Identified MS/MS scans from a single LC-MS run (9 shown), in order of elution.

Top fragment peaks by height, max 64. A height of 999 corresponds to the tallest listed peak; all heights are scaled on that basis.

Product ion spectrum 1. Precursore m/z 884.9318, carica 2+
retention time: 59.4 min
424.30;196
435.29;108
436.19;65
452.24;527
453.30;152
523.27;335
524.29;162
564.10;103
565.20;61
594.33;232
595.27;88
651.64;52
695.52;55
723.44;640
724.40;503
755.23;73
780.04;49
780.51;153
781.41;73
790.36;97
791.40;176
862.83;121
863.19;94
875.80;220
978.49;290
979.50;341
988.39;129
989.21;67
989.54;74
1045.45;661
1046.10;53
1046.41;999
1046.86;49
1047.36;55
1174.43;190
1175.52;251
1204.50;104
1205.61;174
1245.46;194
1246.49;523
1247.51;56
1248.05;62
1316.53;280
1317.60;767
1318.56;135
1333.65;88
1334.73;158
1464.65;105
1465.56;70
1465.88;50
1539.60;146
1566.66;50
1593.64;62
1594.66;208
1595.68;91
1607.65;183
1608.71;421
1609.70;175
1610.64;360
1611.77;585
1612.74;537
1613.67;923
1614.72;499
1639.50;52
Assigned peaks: 424.30 a(1) | 435.29 y(3) | 452.24 b(1) | 453.30 b(1) 13C | 523.27 b(2) | 564.10 y(4) | 594.33 b(3) | 595.27 b(3) 13C | 723.44 b(4) | 780.51 b(5) | 781.41 b(5) 13C | 790.36 y(6) | 978.49 b(7) | 988.39 y(8) | 989.21 y(8) 13C | 1045.45 y(9) | 1174.43 y(10) | 1204.50 b(9) | 1245.46 y(11) | 1316.53 y(12) | 1333.65 b(10) | 1464.65 b(11) | 1465.56 b(11) 13C | 1593.64 b(12)
Candidates, best first:
  [TMTpro]-FAAEGPTPEEMER picked at isotope +1 (confidence 0.99)
Chemical formula: C70[13C]7H119N17[15N]2O26S
Observed mass: 1767.849 Da (M+1 peak)
Order not shown by the fragments: P6-T7, P8-E9

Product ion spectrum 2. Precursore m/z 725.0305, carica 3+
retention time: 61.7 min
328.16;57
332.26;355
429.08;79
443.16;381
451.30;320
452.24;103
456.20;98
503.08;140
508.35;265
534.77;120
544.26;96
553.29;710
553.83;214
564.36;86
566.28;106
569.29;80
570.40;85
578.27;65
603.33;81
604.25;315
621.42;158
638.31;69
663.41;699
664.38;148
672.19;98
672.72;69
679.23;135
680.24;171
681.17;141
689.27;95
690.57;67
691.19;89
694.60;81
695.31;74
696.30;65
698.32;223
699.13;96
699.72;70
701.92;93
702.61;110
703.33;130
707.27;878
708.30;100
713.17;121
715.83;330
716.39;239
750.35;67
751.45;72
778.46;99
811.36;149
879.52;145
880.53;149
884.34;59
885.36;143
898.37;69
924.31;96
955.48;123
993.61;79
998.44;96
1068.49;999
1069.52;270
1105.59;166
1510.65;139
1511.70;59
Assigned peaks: 332.26 y(3)²⁺ | 451.30 y(1) | 452.24 y(1) 13C | 534.77 b(7)²⁺ | 544.26 y(7)-H2O²⁺ | 553.29 y(7)²⁺ | 566.28 y(2) | 578.27 a(3) | 638.31 y(9)²⁺ | 663.41 y(3) | 664.38 y(3) 13C | 698.32 b(10)²⁺ | 703.33 y(10)²⁺ | 751.45 b(4)-H2O | 778.46 y(4) | 879.52 y(5) | 898.37 b(5) | 955.48 b(6) | 1068.49 b(7) | 1069.52 b(7) 13C | 1105.59 y(7) | 1510.65 b(11) | 1511.70 b(11) 13C
Candidates, best first:
  [TMTpro]-EN[Deamidated]GYEGLPETDPDK[TMTpro] (confidence 0.90)
Chemical formula: C82[13C]14H147N17[15N]4O35
Observed mass: 2172.070 Da
Order not shown by the fragments: E1-Y4, P8-E9

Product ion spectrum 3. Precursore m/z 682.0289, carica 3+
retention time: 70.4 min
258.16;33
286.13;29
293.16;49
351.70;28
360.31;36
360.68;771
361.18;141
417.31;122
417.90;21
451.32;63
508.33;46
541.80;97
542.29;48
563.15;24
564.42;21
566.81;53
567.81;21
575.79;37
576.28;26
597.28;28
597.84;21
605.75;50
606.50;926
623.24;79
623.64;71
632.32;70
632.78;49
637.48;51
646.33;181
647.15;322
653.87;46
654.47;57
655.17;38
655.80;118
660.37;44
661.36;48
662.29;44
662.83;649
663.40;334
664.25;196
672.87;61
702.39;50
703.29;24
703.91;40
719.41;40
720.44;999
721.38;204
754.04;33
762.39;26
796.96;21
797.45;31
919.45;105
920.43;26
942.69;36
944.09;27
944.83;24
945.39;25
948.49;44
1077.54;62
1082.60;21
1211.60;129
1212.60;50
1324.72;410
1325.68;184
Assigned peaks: 360.68 y(4)²⁺ | 417.31 y(5)²⁺ | 451.32 y(1) | 508.33 y(2) | 541.80 b(7)²⁺ | 576.28 a(3) | 597.28 b(8)-H2O²⁺ | 606.50 b(8)²⁺ | 662.83 b(9)²⁺ | 663.40 y(9)²⁺ | 719.41 b(4) | 720.44 y(4) | 721.38 y(4) 13C | 762.39 a(5) | 797.45 b(12)²⁺ | 919.45 b(6) | 920.43 b(6) 13C | 1082.60 b(7) | 1211.60 b(8) | 1212.60 b(8) 13C | 1324.72 b(9)
Candidates, best first:
  [TMTpro]-IGEDAEYELPN[Deamidated]GK[TMTpro] (confidence 0.98)
Chemical formula: C78[13C]14H144N16[15N]4O31
Observed mass: 2043.065 Da
Order not shown by the fragments: I1-D4, A5-E6, P10-N11

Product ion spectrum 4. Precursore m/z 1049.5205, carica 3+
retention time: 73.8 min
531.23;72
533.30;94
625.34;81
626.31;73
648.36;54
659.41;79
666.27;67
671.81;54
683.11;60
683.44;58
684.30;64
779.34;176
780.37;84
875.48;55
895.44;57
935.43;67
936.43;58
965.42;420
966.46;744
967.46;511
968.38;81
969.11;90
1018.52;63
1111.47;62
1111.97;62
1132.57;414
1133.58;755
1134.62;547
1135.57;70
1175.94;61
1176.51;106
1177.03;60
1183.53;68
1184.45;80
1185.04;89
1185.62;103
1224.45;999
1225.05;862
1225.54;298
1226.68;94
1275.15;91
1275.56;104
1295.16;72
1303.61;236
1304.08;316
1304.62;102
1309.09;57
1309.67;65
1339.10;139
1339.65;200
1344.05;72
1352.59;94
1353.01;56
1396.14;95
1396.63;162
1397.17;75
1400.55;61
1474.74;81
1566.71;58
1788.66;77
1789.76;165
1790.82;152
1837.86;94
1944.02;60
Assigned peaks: 531.23 y(5) | 683.44 b(7)-NH3 | 779.34 y(7) | 935.43 y(9) | 1018.52 y(10)-H2O | 1183.53 y(11) | 1185.04 b(19)²⁺ | 1224.45 y(19)²⁺ | 1303.61 y(21)²⁺ | 1339.10 y(22)²⁺ | 1352.59 b(22)²⁺ | 1396.14 y(23)²⁺ | 1400.55 b(23)²⁺ | 1566.71 b(12)-H2O | 1788.66 y(16)
Candidates, best first:
  NELNAGTPEK[TMTpro]PEYSEFTGVTFSPDGR (confidence 0.90)
Chemical formula: C132[13C]7H209N33[15N]2O48
Observed mass: 3145.540 Da
Order not shown by the fragments: N1-L3, G6-T7, P8-K10, P11-E15, F16-T17, G18-V19, T20-F21, D24-R26

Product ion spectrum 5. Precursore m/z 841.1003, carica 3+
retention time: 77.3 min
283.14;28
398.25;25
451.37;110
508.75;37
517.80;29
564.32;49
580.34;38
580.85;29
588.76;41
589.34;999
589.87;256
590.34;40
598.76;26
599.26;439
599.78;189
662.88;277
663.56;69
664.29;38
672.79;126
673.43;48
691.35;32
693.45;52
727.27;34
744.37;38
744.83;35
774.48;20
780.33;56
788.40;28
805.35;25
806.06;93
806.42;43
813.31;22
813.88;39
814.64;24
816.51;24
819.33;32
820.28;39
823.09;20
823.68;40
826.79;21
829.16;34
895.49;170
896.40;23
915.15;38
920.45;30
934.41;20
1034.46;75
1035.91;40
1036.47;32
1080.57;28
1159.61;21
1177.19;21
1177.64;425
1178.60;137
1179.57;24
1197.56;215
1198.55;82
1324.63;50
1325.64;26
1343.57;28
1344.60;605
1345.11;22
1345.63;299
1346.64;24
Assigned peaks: 451.37 y(1) | 564.32 y(2) | 589.34 y(8)²⁺ | 599.26 b(7)²⁺ | 662.88 y(9)²⁺ | 672.79 b(8)²⁺ | 691.35 b(3) | 693.45 y(3) | 744.37 y(10)²⁺ | 813.88 b(11)²⁺ | 819.33 b(4) | 895.49 y(5) | 896.40 y(5) 13C | 920.45 b(5) | 1034.46 b(6) | 1035.91 b(15)²⁺ | 1080.57 y(7) | 1159.61 y(8)-H2O | 1177.64 y(8) | 1178.60 y(8) 13C | 1197.56 b(7) | 1198.55 b(7) 13C | 1324.63 y(9) | 1325.64 y(9) 13C | 1344.60 b(8)
Candidates, best first:
  [TMTpro]-WAEQTNYFPGQN[Deamidated]SELK[TMTpro] (confidence 0.98)
Chemical formula: C102[13C]14H171N23[15N]4O35
Observed mass: 2520.279 Da
Order not shown by the fragments: W1-E3, G10-Q11, N12-S13

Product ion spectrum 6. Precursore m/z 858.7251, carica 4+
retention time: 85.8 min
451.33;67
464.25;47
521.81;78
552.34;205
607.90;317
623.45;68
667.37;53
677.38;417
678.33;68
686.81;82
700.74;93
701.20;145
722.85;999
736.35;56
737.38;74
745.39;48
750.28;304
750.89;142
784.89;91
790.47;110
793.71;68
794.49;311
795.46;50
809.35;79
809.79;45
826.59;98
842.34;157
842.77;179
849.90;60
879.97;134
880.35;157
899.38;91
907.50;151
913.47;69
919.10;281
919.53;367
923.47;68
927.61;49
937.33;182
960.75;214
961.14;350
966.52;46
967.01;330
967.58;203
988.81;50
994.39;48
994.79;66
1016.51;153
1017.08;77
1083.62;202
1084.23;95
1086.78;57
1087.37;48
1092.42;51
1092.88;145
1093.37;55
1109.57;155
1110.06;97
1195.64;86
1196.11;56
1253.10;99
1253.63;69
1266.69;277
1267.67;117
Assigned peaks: 451.33 y(1) | 464.25 b(6)²⁺ | 521.81 b(7)²⁺ | 552.34 y(2) | 607.90 b(9)²⁺ | 623.45 y(3) | 677.38 b(4) | 678.33 b(4) 13C | 700.74 b(10)²⁺ | 722.85 b(14)³⁺ | 737.38 y(4) | 750.28 b(11)²⁺ | 784.89 b(12)-H2O²⁺ | 790.47 b(5) | 794.49 y(5) | 795.46 y(5) 13C | 880.35 b(18)³⁺ | 907.50 y(6) | 919.53 y(19)³⁺ | 923.47 y(11)²⁺ | 927.61 b(6) | 937.33 b(20)³⁺ | 961.14 b(21)³⁺ | 967.01 y(12)²⁺ | 1016.51 y(13)²⁺ | 1083.62 b(14)²⁺ | 1109.57 y(14)²⁺ | 1195.64 y(16)²⁺ | 1253.10 y(17)²⁺ | 1266.69 y(9) | 1267.67 y(9) 13C
Candidates, best first:
  [TMTpro]-TVGDIHN[Deamidated]GDWVSFK[TMTpro]PYVLGNATK[TMTpro] (confidence 0.98)
Chemical formula: C139[13C]21H246N32[15N]6O44
Observed mass: 3430.871 Da
Order not shown by the fragments: T1-D4, G8-D9, F13-K14, P15-V17

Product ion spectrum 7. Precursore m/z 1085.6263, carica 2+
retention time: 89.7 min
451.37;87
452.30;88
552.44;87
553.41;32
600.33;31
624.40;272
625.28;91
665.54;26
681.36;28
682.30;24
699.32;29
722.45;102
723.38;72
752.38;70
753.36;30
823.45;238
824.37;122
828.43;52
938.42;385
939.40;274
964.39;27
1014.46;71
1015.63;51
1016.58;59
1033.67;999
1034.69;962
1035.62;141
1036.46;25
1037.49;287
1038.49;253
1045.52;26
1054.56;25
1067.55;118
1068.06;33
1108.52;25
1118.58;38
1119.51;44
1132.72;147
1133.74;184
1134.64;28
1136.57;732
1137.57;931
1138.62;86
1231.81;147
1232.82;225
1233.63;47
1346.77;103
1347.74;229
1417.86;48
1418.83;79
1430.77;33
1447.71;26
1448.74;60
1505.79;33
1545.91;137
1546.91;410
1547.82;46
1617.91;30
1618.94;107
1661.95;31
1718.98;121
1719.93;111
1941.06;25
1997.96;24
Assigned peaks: 451.37 y(1) | 452.30 b(1) | 552.44 y(2) | 553.41 y(2) 13C | 624.40 b(3) | 625.28 b(3) 13C | 665.54 y(3) | 681.36 b(4) | 722.45 y(4) | 752.38 b(5) | 753.36 b(5) 13C | 823.45 b(6) or y(5) | 938.42 b(7) | 939.40 b(7) 13C | 1016.58 y(7)-NH3 | 1033.67 y(7) | 1037.49 b(8) | 1108.52 a(9) | 1118.58 b(9)-H2O | 1119.51 b(9)-NH3 | 1132.72 y(8) | 1136.57 b(9) | 1231.81 y(9) | 1233.63 b(10) | 1346.77 y(10) or b(11) | 1417.86 y(11) | 1430.77 b(12)-NH3 | 1447.71 b(12) | 1545.91 y(13) | 1617.91 b(14) | 1718.98 b(15) | 1719.93 b(15) 13C
Candidates, best first:
  [TMTpro]-FGDGAADVVPLTGLTK[TMTpro] picked at isotope +1 (confidence 0.99)
Chemical formula: C86[13C]14H163N19[15N]4O29
Observed mass: 2169.238 Da (M+1 peak)
Order not shown by the fragments: G2-D3, A6-D7, L11-T12

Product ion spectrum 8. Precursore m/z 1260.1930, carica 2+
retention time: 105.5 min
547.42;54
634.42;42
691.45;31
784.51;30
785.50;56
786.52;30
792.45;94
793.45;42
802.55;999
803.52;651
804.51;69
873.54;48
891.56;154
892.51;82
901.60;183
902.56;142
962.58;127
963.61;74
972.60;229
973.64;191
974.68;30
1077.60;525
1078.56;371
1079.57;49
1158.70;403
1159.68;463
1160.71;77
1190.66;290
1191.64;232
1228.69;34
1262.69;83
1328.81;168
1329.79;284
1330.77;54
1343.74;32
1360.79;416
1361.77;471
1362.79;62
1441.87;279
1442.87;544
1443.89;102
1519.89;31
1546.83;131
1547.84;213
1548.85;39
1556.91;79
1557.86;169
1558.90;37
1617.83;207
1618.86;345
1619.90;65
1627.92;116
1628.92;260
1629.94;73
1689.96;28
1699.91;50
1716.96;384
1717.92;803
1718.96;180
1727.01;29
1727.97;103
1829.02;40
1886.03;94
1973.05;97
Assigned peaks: 547.42 b(3) | 634.42 b(4) | 691.45 b(5) | 784.51 y(8)-H2O | 785.50 y(8)-NH3 | 786.52 y(8)-NH3 13C | 792.45 b(6) | 793.45 b(6) 13C | 802.55 y(8) | 803.52 y(8) 13C | 873.54 b(7)-H2O | 891.56 b(7) | 892.51 b(7) 13C | 901.60 y(9) | 962.58 b(8) | 963.61 b(8) 13C | 972.60 y(10) | 1077.60 b(9) | 1078.56 b(9) 13C | 1158.70 y(11) | 1190.66 b(10) | 1191.64 b(10) 13C | 1328.81 y(13) | 1343.74 b(12)-NH3 | 1360.79 b(12) | 1441.87 y(14) | 1546.83 b(13) | 1556.91 y(15) | 1617.83 b(14) | 1627.92 y(16) | 1699.91 b(15)-NH3 | 1716.96 b(15) | 1727.01 y(17)
Candidates, best first:
  [TMTpro]-GGQSGTVADIAVWAVPFGLVGGR picked at isotope +1 (confidence 0.99)
Chemical formula: C108[13C]7H181N29[15N]2O32
Observed mass: 2518.371 Da (M+1 peak)
Order not shown by the fragments: G1-Q3, A11-V12, P16-R23

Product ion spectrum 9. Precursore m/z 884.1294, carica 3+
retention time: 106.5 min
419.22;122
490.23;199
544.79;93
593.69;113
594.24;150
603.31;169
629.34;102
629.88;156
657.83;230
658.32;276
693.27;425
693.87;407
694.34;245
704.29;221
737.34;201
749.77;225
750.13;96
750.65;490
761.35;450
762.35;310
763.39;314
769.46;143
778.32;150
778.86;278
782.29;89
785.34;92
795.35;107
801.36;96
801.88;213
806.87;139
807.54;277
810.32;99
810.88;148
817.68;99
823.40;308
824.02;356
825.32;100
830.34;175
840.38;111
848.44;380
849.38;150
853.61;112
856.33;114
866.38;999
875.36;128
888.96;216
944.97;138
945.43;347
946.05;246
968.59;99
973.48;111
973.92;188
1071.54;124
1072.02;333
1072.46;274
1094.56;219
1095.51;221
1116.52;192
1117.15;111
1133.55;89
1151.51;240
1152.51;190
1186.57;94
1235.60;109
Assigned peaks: 419.22 y(3) | 490.23 y(4) | 603.31 y(5) | 693.27 b(12)²⁺ | 704.29 y(6) | 749.77 b(13)²⁺ | 761.35 y(7) | 778.86 b(14)²⁺ | 806.87 b(15)²⁺ | 817.68 y(17)²⁺ | 888.96 y(19)²⁺ or b(16)²⁺ | 944.97 b(17)²⁺ | 945.43 b(6) | 973.92 b(18)²⁺ | 1071.54 b(20)-H2O²⁺ | 1094.56 y(10) | 1116.52 b(21)²⁺ | 1133.55 y(11)-H2O | 1151.51 y(11) | 1152.51 y(11) 13C | 1186.57 b(9)
Candidates, best first:
  [TMTpro]-VPDEEAAAVAGALGGYLGTLAEDR picked at isotope +1 (confidence 0.99)
Chemical formula: C109[13C]7H186N28[15N]2O40
Observed mass: 2649.366 Da (M+1 peak)
Order not shown by the fragments: V1-A6, A8-V9, A10-A12, Y16-L17, E22-R24

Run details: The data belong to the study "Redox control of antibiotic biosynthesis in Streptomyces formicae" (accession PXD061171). Sample: Streptomyces formicae. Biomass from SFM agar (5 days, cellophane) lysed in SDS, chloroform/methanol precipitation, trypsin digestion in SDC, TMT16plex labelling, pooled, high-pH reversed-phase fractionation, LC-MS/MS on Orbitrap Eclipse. The protein sample was treated with trypsin for digestion. Spectra from Orbitrap Eclipse, fragmentation method CID. Low-resolution MS/MS; allow 0.5 m/z on fragment masses.